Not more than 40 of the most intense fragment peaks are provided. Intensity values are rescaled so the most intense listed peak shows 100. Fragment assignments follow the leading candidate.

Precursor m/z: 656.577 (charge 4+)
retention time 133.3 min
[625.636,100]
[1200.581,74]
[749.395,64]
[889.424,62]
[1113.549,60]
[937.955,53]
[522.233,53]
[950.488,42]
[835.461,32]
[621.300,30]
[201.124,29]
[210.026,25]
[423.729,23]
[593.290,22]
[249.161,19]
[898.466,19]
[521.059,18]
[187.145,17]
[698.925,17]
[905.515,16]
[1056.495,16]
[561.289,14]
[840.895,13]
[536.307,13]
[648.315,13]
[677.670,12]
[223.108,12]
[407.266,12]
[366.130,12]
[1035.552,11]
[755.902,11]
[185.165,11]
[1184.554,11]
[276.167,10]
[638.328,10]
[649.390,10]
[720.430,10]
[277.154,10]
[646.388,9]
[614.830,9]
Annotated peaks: 561.289 is y9++ | 840.895 is y14++ | 889.424 is y15++ | 593.290 is y15+++ | 937.955 is y16++ | 625.636 is y16+++ | 522.233 is b4 | 621.300 is b5 | 749.395 is b6 | 423.729 is b7++ | 249.161 is int. YL-CO | 277.154 is int. YL | 366.130 is int. SYD
Plausible peptides:
#1 RSYDVKPPAETEEQREAYLADR (prob. 90%)
Mods: none | Elemental formula: C112H175N33O40 | Calculated monoisotopic mass: 2622.2674 Da | Intensity explained: 47% | Bond coverage: 6 of 21 | Taxon: Staphylococcus aureus | Measured neutral mass: 2622.279 Da | Order not shown by the fragments: R1-D4, A9-E13, Q14-R22

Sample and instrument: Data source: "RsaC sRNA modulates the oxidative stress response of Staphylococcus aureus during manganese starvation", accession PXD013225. Origin (species): Staphylococcus aureus. Sample details: material: cytoplasmic proteins; method: label-free nanoLC-MS/MS. Digested with trypsin.